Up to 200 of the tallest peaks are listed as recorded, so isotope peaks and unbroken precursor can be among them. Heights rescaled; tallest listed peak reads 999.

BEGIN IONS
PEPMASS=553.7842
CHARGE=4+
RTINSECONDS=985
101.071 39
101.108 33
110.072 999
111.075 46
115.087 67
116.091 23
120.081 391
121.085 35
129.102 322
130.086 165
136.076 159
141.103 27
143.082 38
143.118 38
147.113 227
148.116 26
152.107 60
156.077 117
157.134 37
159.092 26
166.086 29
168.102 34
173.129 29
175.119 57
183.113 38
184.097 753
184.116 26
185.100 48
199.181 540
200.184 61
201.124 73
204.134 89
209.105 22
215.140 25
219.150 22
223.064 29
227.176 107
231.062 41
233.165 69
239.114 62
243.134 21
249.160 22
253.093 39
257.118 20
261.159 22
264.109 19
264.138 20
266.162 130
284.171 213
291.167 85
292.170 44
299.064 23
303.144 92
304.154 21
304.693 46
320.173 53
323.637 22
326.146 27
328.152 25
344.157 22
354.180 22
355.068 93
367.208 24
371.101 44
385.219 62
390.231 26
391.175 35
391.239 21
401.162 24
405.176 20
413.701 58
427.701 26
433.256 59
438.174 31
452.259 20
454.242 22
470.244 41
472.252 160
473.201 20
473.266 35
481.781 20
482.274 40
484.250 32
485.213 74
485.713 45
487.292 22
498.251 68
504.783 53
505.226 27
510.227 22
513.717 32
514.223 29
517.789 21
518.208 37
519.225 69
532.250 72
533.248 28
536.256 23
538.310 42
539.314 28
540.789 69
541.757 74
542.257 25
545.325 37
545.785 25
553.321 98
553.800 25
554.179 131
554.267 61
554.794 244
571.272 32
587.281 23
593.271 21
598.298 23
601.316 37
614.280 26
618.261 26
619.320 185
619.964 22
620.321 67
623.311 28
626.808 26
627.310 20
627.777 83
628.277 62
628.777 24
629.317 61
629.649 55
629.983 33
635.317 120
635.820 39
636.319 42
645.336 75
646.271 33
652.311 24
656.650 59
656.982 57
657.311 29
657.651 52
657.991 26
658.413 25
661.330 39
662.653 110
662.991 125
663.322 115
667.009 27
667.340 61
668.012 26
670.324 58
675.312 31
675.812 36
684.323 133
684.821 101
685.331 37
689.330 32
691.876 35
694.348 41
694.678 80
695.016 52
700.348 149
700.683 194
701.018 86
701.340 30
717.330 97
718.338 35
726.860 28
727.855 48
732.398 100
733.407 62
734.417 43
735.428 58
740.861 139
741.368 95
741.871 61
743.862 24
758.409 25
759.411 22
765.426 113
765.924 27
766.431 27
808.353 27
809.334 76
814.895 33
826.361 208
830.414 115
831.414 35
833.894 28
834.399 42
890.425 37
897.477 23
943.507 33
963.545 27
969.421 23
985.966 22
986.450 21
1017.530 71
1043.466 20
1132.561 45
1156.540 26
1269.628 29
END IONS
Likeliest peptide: ILYRPDGQHDGK[Succinyl]LFSTHK (confident, 99%)
PTMs: succinylation on K12 | Molecular formula: C99H150N28O30 | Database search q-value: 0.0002 | Source protein: Contactin-1 (Cntn1, P12960) | Protein positions: 944-961 | Organism: Mus musculus | Order not fixed by the main ion series: Y3-R4, P5-D6, G7-Q8
What each peak is: y1 = 147.113; y2 = 284.171; y3 = 385.219; y4 = 472.252; y5 = 619.320; y6 = 732.398; y8 = 1017.530; y9 = 1132.561; y10 = 1269.628; y10^2+ = 635.317; y12^2+ = 727.855; y14^2+ = 833.894; y16^3+ = 662.653; y17^3+ = 700.348; b2 = 227.176; b8 = 943.507; b9^2+ = 540.789; b10^2+ = 598.298; b11^2+ = 626.808; b12^2+ = 740.861; y1-18 = 129.102; y1-17 = 130.086; y2-18 = 266.162; y3-18 = 367.208; y4-18 = 454.242; a2 = 199.181; internal LF-28 = 233.165; internal TH = 239.114; internal HD = 253.093; internal LF = 261.159; internal YR = 320.173; internal STH = 326.146; internal LYR = 433.256; internal DGQH = 438.174; internal YRPD = 532.250; imm Q = 101.071; imm K = 101.108; imm H = 110.072; imm F = 120.081; imm Y = 136.076; imm H isotope = 111.075; imm F isotope = 121.085; y1 isotope = 148.116; a2 isotope = 200.184; internal YRPD isotope = 533.248; y5 isotope = 620.321; b11^2+ isotope = 627.310; y10^2+ isotope = 635.820; y10^2+ 2nd isotope = 636.319; y16^3+ isotope = 662.991; y16^3+ 2nd isotope = 663.322; y17^3+ isotope = 700.683; y17^3+ 2nd isotope = 701.018; y6 isotope = 733.407; y6 2nd isotope = 734.417; b12^2+ isotope = 741.368; b12^2+ 2nd isotope = 741.871; y14^2+ isotope = 834.399

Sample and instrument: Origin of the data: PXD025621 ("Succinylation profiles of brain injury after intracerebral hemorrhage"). The analysed material came from Mus musculus. Conditions of this sample: strain: C57BL/6; material: brain tissue; treatment: sham (saline injection); time: 3 days after surgery; extract: succinyllysine-enriched peptides. Protease used: trypsin. Acquired on Q Exactive HF with HCD.